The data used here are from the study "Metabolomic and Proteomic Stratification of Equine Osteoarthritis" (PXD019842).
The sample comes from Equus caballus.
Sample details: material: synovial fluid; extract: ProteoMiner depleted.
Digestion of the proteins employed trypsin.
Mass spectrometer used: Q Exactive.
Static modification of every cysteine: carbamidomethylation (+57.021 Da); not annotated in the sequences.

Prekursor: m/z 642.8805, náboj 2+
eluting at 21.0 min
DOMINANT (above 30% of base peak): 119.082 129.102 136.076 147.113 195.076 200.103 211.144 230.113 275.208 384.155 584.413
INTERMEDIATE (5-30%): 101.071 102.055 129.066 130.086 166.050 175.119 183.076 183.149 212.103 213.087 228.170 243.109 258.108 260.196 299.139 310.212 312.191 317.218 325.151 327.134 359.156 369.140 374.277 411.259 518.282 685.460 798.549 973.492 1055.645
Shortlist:
1) TQEQLTPLVKK - secure, 99%
Modifications: none; Molecular formula: C57H101N15O18; Mass error: +1.2 ppm; Matched intensity: 47%; Cleavages seen: 8 of 10; Protein match: Apolipoprotein A-II (APOA2, P83704); Protein's organism: Equus caballus; Measured neutral mass: 1283.746 Da
Labelled peaks: 101.07 (imm(Q)); 102.06 (imm(E)); 129.10 (y1-H2O); 130.09 (y1-NH3); 147.11 (y1); 212.10 (b2-H2O); 213.09 (b2-NH3); 230.11 (b2); 275.21 (y2); 310.21 (int. PLV); 312.19 (int. LTP); 359.16 (b3); 374.28 (y3); 411.26 (int. TPLV); 584.41 (y5); 685.46 (y6); 798.55 (y7); 1055.65 (y9)